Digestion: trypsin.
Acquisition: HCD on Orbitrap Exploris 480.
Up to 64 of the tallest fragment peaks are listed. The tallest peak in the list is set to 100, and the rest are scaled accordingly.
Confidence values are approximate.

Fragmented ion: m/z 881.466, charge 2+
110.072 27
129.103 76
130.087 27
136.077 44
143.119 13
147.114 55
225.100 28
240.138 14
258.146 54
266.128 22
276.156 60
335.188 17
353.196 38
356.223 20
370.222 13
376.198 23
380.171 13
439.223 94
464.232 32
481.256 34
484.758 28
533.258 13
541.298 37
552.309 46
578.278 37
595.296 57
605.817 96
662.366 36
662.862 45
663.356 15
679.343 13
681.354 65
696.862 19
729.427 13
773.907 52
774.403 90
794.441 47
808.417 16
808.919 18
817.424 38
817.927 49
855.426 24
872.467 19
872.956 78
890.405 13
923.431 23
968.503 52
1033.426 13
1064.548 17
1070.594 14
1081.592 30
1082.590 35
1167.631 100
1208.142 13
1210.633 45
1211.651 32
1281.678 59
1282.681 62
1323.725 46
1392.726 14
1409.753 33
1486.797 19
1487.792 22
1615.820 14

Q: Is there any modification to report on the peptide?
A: None to report.

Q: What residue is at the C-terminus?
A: Lysine, written K.

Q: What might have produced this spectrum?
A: KSHQNPYIIELYEK
Reliability: 99%

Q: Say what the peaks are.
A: 147.114 [y1+], 276.156 [y2+], 439.223 [y3+], 552.309 [y4+], 681.354 [y5+], 794.441 [y6+], 1070.594 [y8+], 1167.631 [y9+], 1281.678 [y10+], 1409.753 [y11+], 773.907 [y12++], 817.424 [y13++], 353.196 [b3+], 481.256 [b4+], 595.296 [b5+], 855.426 [b7+], 968.503 [b8+], 484.758 [b8++], 1081.592 [b9+], 541.298 [b9++], 1210.633 [b10+], 605.817 [b10++], 1323.725 [b11+], 662.366 [b11++], 1486.797 [b12+], 1615.820 [b13+], 808.417 [b13++], 129.103 [y1-H2O+], 130.087 [y1-NH3+], 258.146 [y2-H2O+], 1392.726 [y11-NH3+], 696.862 [y11-NH3++], 808.919 [y13-NH3++], 335.188 [b3-H2O+], 464.232 [b4-NH3+], 578.278 [b5-NH3+], 1064.548 [b9-NH3+], 872.467 [prec-H2O++], 872.956 [prec-NH3++], 225.100 [int(SH)], 266.128 [int(HQ)], 356.223 [int(IIE)], 380.171 [int(HQN)], 729.427 [int(PYIIEL)], 110.072 [immonium H], 136.077 [immonium Y], 662.862 [b11++ isotope], 774.403 [y12++ isotope], 817.927 [y13++ isotope], 1082.590 [b9+ isotope], 1282.681 [y10+ isotope], 1487.792 [b12+ isotope]

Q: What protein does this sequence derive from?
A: NADH:ubiquinone oxidoreductase (C3Y92_00840, A0A4V0YQC9, Solidesulfovibrio carbinolicus), residues 548 to 561.

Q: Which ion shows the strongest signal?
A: m/z: 1167.631 | Ion: y9+ | Description: the last 9 residues (PYIIELYEK), charge 1+

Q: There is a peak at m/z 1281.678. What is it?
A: mz=1281.678; ion=y10+; description=the last 10 residues (NPYIIELYEK), charge 1+